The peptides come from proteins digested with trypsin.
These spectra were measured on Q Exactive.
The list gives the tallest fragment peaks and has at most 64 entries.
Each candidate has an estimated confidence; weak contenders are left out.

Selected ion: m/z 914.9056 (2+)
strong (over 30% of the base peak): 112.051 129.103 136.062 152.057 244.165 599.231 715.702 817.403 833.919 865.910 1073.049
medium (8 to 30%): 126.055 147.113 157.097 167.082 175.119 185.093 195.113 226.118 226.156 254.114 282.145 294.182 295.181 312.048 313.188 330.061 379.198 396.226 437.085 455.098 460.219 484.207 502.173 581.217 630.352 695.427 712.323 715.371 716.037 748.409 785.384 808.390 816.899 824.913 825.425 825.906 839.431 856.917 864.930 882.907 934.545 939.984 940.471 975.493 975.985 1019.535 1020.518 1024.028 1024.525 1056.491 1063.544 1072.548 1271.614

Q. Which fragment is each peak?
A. 129.103 = y1-H2O, 147.113 = y1, 195.113 = b2, 226.156 = y2-H2O, 244.165 = y2, 282.145 = b3, 313.188 = y3-H3PO4, 460.219 = y4-H3PO4, 484.207 = b5, 581.217 = b6-H2O, 599.231 = b6, 865.910 = parent-H3PO4^2+, 882.907 = parent-CH4SO^2+, 1056.491 = b11, 1271.614 = b13

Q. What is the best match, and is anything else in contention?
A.
- PPSSDDITSGVSKM[Oxidation]S[Phospho]PK: confident, 99%

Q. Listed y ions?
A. y1 and y2.

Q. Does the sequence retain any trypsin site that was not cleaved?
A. The number of missed sites is 1: after K13.

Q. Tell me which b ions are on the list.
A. b2, b3, b5, b6, b11 and b13.